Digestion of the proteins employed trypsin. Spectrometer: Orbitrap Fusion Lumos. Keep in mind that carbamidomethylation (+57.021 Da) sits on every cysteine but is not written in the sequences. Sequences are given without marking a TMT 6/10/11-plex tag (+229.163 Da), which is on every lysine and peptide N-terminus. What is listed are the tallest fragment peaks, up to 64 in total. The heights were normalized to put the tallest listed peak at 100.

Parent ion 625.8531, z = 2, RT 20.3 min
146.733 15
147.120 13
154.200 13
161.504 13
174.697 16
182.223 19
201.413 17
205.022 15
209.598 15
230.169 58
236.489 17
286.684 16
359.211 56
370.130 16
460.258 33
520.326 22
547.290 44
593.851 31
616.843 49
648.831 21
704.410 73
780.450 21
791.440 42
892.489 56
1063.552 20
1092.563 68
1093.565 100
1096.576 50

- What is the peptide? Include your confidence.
  ETSPSGSK, probability 0.95

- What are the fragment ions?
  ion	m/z
y5	704.410
intact tag	230.169
b1	359.211
y7	892.489
prec-H2O++	616.843
b3	547.290
y6	791.440
b2	460.258
y3	520.326

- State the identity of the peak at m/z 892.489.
  The signal at m/z 892.489 is annotated y7: the last 7 residues (TSPSGSK), charge 1+.